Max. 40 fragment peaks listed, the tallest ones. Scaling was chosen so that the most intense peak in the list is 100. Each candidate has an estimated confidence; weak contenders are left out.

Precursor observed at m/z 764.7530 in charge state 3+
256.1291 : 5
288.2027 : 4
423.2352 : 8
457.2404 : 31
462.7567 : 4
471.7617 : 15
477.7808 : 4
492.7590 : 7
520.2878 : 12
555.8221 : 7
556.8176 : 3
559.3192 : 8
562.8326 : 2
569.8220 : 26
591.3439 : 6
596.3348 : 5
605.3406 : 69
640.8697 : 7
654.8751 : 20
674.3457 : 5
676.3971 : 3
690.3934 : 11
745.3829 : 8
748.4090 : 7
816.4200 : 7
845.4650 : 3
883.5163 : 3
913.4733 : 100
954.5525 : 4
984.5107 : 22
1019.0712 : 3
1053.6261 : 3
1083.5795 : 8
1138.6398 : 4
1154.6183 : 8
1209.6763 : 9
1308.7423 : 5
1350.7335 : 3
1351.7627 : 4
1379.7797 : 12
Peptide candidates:
- PSAPARPAPPPVAVAPAADAAELR - 0.99
Calculated monoisotopic mass: 2291.2386 Da | Share of listed intensity explained: 91% | Bonds covered: 14 of 23
Annotation: 256.1291 (b3); 288.2027 (y2); 423.2352 (b9++); 457.2404 (y9++); 462.7567 (b10-H2O++); 471.7617 (b10++); 492.7590 (y10++); 520.2878 (b11++); 559.3192 (y5); 569.8220 (b12++); 596.3348 (b13-H2O++); 605.3406 (b13++); 654.8751 (b14++); 674.3457 (y6); 690.3934 (b15++); 745.3829 (y7); 748.4090 (b8); 816.4200 (y8); 845.4650 (b9); 913.4733 (y9); 984.5107 (y10); 1019.0712 (y21++); 1083.5795 (y11); 1138.6398 (b12); 1154.6183 (y12); 1209.6763 (b13); 1308.7423 (b14); 1350.7335 (y14); 1379.7797 (b15)

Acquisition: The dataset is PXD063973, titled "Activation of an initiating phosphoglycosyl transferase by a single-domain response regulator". The sample comes from Myxococcus xanthus DK 1622. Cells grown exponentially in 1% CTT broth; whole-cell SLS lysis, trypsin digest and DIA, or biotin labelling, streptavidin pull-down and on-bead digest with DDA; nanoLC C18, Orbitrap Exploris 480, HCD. The sample: strain: DK1622 background; material: cells. Digestion was done with trypsin. The instrument was Orbitrap Exploris 480, and the fragmentation method was HCD.